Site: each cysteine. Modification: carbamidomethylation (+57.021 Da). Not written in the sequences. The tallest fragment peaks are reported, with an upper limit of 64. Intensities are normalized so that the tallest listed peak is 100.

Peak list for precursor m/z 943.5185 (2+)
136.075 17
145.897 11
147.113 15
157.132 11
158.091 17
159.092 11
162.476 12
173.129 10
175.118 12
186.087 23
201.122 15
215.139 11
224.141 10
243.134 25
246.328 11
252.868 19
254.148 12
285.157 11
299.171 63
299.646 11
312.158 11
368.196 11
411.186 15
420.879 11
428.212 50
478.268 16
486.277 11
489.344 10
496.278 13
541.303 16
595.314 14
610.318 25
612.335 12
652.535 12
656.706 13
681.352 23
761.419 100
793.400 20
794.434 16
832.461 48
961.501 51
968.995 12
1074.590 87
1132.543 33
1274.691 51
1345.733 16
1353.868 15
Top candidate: NALELASILEAPSVMVTK 99%
Calculated mass: 1885.0231 Da | Share of listed intensity explained: 67% | Backbone bonds with an ion: 11 of 17 | Source protein: Uncharacterized protein (NEMVEDRAFT_v1g204542, A7RZP7) | Residues: 593-610 | Observed mass: 1885.022 Da
Marked peaks: y1 (147.113) | y4 (478.268) | y7 (761.419) | y8 (832.461) | y9 (961.501) | y10 (1074.590) | y12 (1274.691) | y13 (1345.733) | y15^2+ (794.434) | b2 (186.087) | b3 (299.171) | b4 (428.212) | b5 (541.303) | b6 (612.335) | b4-NH3 (411.186) | b6-NH3 (595.314) | b7-H2O (681.352) | a2 (158.091) | internal-SI-CO (173.129) | internal-SI (201.122) | internal-LE-CO (215.139) | internal-LE (243.134)

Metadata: Taxonomy: Nematostella vectensis. Proteins were digested with trypsin. Measurements were performed with Q Exactive as the instrument. Peaks come from MaxQuant's processed lists, in which most multiply charged fragments are given as 1+.